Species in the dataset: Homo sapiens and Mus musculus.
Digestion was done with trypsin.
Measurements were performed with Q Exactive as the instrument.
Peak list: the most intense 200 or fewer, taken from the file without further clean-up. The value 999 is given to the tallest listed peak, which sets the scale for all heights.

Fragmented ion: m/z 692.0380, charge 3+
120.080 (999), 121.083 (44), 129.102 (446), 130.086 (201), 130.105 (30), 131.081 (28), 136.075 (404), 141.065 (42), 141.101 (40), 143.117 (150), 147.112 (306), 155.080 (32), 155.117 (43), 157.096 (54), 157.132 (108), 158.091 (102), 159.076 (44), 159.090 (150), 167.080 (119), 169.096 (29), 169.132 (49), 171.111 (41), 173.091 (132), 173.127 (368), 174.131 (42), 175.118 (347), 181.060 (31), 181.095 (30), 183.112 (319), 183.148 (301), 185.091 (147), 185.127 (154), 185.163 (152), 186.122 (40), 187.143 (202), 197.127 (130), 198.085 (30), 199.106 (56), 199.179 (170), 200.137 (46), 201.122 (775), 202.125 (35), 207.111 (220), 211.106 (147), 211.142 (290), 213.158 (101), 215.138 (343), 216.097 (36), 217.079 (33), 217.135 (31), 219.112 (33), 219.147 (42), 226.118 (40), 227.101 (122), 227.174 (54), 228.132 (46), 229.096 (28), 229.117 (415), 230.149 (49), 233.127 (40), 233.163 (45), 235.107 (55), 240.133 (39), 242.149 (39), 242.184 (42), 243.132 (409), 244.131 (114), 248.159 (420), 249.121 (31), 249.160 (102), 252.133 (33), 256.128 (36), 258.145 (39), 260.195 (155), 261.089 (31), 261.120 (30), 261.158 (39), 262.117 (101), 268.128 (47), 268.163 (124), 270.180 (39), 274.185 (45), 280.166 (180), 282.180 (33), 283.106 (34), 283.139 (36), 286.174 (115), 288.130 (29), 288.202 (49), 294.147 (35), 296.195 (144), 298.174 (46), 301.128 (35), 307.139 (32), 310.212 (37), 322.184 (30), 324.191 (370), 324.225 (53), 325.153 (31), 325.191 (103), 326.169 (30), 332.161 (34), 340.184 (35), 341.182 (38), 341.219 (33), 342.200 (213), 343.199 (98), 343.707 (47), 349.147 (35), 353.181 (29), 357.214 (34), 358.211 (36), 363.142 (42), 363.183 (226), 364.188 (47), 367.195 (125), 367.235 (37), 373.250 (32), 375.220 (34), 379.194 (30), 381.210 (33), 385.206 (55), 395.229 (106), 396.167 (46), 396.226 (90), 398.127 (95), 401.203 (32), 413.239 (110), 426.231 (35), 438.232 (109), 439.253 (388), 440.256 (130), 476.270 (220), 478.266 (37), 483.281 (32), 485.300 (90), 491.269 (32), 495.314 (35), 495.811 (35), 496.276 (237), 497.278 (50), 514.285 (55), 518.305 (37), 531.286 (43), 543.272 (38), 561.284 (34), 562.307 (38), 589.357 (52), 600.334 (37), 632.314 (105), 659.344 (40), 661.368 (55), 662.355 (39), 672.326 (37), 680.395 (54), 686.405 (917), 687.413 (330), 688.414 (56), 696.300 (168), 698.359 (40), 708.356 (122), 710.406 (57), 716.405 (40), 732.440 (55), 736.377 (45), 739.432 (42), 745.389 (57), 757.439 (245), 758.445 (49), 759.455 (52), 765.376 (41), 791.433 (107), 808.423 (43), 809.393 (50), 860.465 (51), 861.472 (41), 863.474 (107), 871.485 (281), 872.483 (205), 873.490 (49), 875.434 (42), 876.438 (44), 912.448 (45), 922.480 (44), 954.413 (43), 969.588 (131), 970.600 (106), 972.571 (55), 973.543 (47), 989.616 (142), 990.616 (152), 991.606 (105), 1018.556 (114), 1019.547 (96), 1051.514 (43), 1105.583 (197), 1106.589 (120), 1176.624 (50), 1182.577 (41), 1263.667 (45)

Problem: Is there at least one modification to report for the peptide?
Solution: No, none to report.

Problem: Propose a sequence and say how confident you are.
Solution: {"EVLATPSLSASFNAPLLDTK": "very strong, 99%"}

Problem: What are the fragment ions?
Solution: 147.11 is y1+, 248.16 is y2+, 363.18 is y3+, 476.27 is y4+, 589.36 is y5+, 686.41 is y6+, 343.71 is y6++, 757.44 is y7+, 871.49 is y8+, 1018.56 is y9+, 1105.58 is y10+, 1176.62 is y11+, 1263.67 is y12+, 229.12 is b2+, 342.20 is b3+, 413.24 is b4+, 514.29 is b5+, 129.10 is y1-H2O+, 130.09 is y1-NH3+, 230.15 is y2-H2O+, 173.09 is y3-H2O++, 286.17 is y5-H2O++, 739.43 is y7-H2O+, 211.11 is b2-H2O+, 324.19 is b3-H2O+, 395.23 is b4-H2O+, 496.28 is b5-H2O+, 201.12 is a2+, 131.08 is internal-SA-CO, 141.07 is internal-SA-H2O, 141.10 is internal-AP-CO, 157.10 is internal-PS-CO, 157.13 is internal-LA-CO, 159.08 is internal-SA, 167.08 is internal-PS-H2O, 169.10 is internal-AP, 171.11 is internal-TP-CO, 181.10 is internal-TP-H2O, 183.15 is internal-PL-CO, 185.09 is internal-PS, 185.13 is internal-LA, 185.16 is internal-VL-CO, 199.11 is internal-TP, 199.18 is internal-LL-CO, 207.11 is internal-SF-CO, 211.14 is internal-PL, 213.16 is internal-VL, 217.08 is internal-DT, 227.17 is internal-LL, 235.11 is internal-SF, 262.12 is internal-FN, 280.17 is internal-PSL-H2O, 282.18 is internal-APL, 283.14 is internal-NAP, 298.17 is internal-PSL, 324.23 is internal-PLL, 349.15 is internal-SFN, 385.21 is internal-PSLS, 439.25 is internal-PLLD, 543.27 is internal-PSLSAS, 120.08 is immonium F, 121.08 is immonium F iso1, 130.11 is y1-H2O+ iso1, 202.13 is a2+ iso1, 249.16 is y2+ iso1, 325.19 is b3-H2O+ iso1, 364.19 is y3+ iso1, 440.26 is internal-PLLD iso1, 497.28 is b5-H2O+ iso1, 687.41 is y6+ iso1, 688.41 is y6+ iso2, 758.45 is y7+ iso1, 872.48 is y8+ iso1, 873.49 is y8+ iso2, 1106.59 is y10+ iso1

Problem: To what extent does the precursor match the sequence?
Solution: Since the calculated m/z is 692.0404, the error works out to -3.5 ppm.